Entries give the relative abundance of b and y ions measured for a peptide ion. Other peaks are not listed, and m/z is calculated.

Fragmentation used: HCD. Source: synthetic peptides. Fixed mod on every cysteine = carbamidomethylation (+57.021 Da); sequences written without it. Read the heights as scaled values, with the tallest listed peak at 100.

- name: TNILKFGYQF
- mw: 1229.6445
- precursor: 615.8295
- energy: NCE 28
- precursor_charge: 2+
MZ	abundance [%]	label
166.086	19	y1
216.098	100	b2
294.145	8	y2
329.182	35	b3
442.266	7	b4
457.208	1	y3
469.261	2	b8^2
533.290	2	b9^2
661.298	4	y5
717.429	2	b6
774.451	2	b7
789.393	16	y6
902.477	27	y7
937.514	7	b8
1015.561	15	y8
1065.573	3	b9

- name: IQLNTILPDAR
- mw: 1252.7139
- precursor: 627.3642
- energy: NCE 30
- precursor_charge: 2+
MZ	abundance [%]	label
175.119	4	y1
242.150	100	b2
246.156	49	y2
355.234	15	b3
361.183	2	y3
458.236	46	y4
469.277	2	b4
570.325	7	b5
571.320	47	y5
683.409	4	b6
684.404	30	y6
785.452	33	y7
899.495	59	y8
1012.579	93	y9
1140.637	3	y10

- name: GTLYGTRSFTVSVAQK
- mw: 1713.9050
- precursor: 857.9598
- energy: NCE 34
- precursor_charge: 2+
MZ	abundance [%]	label
147.113	92	y1
159.076	8	b2
275.171	52	y2
346.208	99	y3
445.277	15	y4
532.309	38	y5
542.775	11	b10^2
593.293	8	b6
749.394	20	b7
836.426	28	b8
966.525	7	y9
983.495	27	b9
1084.542	45	b10
1183.611	49	b11
1270.643	86	b12
1280.696	20	y12
1369.711	61	b13
1440.748	100	b14
1443.759	17	y13
1568.807	32	b15

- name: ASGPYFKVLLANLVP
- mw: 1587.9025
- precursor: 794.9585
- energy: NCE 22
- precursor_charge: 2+
MZ	abundance [%]	label
116.071	9	y1
215.139	9	y2
476.214	2	b5
538.811	3	b10^2
574.329	11	b11^2
623.282	3	b6
631.351	94	b12^2
687.893	100	b13^2
737.427	21	b14^2
751.377	1	b7
850.446	2	b8
963.530	3	b9
1076.614	4	b10
1147.651	4	b11
1261.694	6	b12
1374.778	6	b13
1473.846	3	b14

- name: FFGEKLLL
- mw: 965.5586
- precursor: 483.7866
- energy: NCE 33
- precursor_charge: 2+
MZ	abundance [%]	label
132.102	45	y1
245.186	13	y2
295.144	40	b2
352.166	12	b3
486.365	24	y4
609.303	6	b5
615.408	6	y5
672.429	100	y6
722.387	49	b6
819.497	46	y7
835.471	19	b7

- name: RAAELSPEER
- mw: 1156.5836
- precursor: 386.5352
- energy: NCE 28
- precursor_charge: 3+
MZ	abundance [%]	label
175.119	9	y1
214.616	1	b4^2
265.632	66	y4^2
299.183	9	b3
304.162	22	y2
309.148	6	y5^2
314.674	7	b6^2
428.225	77	b4
433.204	25	y3
530.257	100	y4
541.309	67	b5
617.289	18	y5
628.341	18	b6
730.373	1	y6

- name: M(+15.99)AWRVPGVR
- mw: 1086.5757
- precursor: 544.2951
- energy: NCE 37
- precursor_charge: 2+
MZ	abundance [%]	label
175.119	100	y1
219.080	9	b2
274.187	2	y2
331.209	5	y3
342.219	7	y6^2
405.159	4	b3
407.705	3	b7^2
428.262	84	y4
435.259	13	y7^2
470.777	41	y8^2
527.330	46	y5
561.260	8	b4
660.329	5	b5
814.403	9	b7
913.471	23	b8

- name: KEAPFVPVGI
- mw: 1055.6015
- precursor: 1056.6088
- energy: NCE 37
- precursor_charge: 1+
MZ	abundance [%]	label
132.102	3	y1
189.123	8	y2
258.145	37	b2
288.192	15	y3
329.182	82	b3
385.245	100	y4
426.235	12	b4
484.313	13	y5
573.303	25	b5
672.372	58	b6
769.424	7	b7

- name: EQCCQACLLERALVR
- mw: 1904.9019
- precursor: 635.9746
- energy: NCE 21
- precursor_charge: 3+
MZ	abundance [%]	label
175.119	2	y1
258.108	15	b2
274.187	2	y2
307.708	5	y5^2
372.230	12	y6^2
387.271	1	y3
418.139	4	b3
428.772	20	y7^2
458.309	1	y4
485.314	15	y8^2
565.329	53	y9^2
600.848	94	y10^2
664.877	59	y11^2
744.892	89	y12^2
824.908	100	y13^2

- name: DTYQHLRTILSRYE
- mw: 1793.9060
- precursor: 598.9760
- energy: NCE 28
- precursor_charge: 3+
MZ	abundance [%]	label
148.060	17	y1
217.082	22	b2
457.728	17	b7^2
508.251	22	b8^2
519.291	33	y8^2
554.257	11	y4
564.793	17	b9^2
575.833	50	y9^2
621.336	6	b10^2
644.362	100	y10^2
645.263	6	b5
667.341	39	y5
708.391	89	y11^2
789.923	94	y12^2
881.473	11	y7

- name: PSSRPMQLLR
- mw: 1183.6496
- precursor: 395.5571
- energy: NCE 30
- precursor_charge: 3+
MZ	abundance [%]	label
175.119	11	y1
185.092	1	b2
288.203	2	y2
379.223	2	y6^2
392.692	1	b7^2
401.287	2	y3
457.274	1	y7^2
500.790	16	y8^2
544.306	100	y9^2
757.439	13	y6

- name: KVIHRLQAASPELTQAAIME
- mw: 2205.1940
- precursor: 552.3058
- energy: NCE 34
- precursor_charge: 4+
MZ	abundance [%]	label
148.060	100	y1
228.171	2	b2
279.101	27	y2
341.255	1	b3
401.244	1	b11^3
444.258	3	b12^3
473.801	3	b8^2
481.953	2	b13^3
509.319	6	b9^2
515.635	19	b14^3
534.259	2	y5
552.835	31	b10^2
558.321	2	b15^3
582.000	12	b16^3
601.362	3	b11^2
665.883	77	b12^2
687.054	15	b19^3
693.374	4	y19^3
722.425	40	b13^2
772.949	12	b14^2
836.978	7	b15^2
872.497	10	b16^2
875.557	2	b7
908.015	11	b17^2
1017.632	2	b9
1104.664	3	b10

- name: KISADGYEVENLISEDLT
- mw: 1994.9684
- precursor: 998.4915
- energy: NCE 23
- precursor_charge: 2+
MZ	abundance [%]	label
120.066	1	y1
233.150	10	y2
242.186	5	b2
329.218	3	b3
348.177	7	y3
400.255	4	b4
477.219	7	y4
515.282	10	b5
564.251	34	y5
572.304	2	b6
603.786	10	b11^2
660.328	40	b12^2
677.335	14	y6
716.870	28	b13^2
735.367	15	b7
760.386	11	b14^2
790.419	4	y7
824.907	9	b15^2
864.410	17	b8
882.420	100	b16^2
904.462	6	y8
938.962	27	b17^2
963.478	27	b9
1033.505	7	y9
1092.521	15	b10
1132.573	3	y10
1206.564	8	b11
1261.616	2	y11
1319.648	17	b12
1432.732	26	b13
1519.764	2	b14

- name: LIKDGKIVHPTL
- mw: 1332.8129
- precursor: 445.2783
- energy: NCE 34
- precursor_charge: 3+
MZ	abundance [%]	label
132.102	18	y1
227.175	15	b2
233.150	43	y2
328.211	1	b6^2
330.202	100	y3
355.270	2	b3
432.769	6	y8^2
467.261	17	y4
470.297	28	b4
490.282	5	y9^2
502.816	13	b9^2
527.319	6	b5
554.330	27	y10^2
566.330	11	y5
601.866	6	b11^2
610.872	10	y11^2
655.414	8	b6
679.414	12	y6
768.498	2	b7
864.530	9	y8
867.566	1	b8
979.557	15	y9
1004.625	2	b9
1107.652	1	y10